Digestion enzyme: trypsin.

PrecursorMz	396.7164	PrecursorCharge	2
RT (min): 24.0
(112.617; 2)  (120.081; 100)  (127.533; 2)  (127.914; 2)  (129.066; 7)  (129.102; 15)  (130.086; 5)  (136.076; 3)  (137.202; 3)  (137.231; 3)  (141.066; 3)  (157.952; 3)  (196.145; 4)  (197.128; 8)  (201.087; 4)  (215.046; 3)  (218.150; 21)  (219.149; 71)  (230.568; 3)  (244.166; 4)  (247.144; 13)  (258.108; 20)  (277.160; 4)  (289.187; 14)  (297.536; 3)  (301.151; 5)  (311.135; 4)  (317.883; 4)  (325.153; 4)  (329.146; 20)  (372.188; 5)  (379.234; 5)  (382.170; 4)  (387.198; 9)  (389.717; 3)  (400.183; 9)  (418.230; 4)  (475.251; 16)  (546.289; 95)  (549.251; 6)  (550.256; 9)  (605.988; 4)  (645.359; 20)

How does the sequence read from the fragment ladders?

Neutral precursor mass: 791.418 Da, from m/z 396.7164 at charge 2+.

Reading the y ions from the C-terminus, with water plus a proton (19.018) as the start:
y2 218.150: +199.132 = a mass that would fit A + K
y3 289.187: +71.037 = A
y4 418.230: +129.043 = E
y5 475.251: +57.021 = G
y6 546.289: +71.038 = A
y7 645.359: +99.070 = V
Gap between the last y ion and the whole peptide (MH+): 147.07 = F

These steps get as far as FVAGEA[gap 199.132], leaving the gaps open.

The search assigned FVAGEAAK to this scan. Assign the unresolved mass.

Gap 199.132 -> AK (199.132)
The peptide's calculated mass is 791.418 Da.

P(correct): 0.99
Marked peaks: 120.081 is imm F, 129.066 is internal-AG, 129.102 is y_1-18, 130.086 is y_1-17, 201.087 is internal-EA, 218.150 is y_2, 219.149 is a_2, 247.144 is b_2, 258.108 is internal-AGE, 289.187 is y_3, 329.146 is internal-AGEA, 418.230 is y_4, 475.251 is y_5, 546.289 is y_6, 645.359 is y_7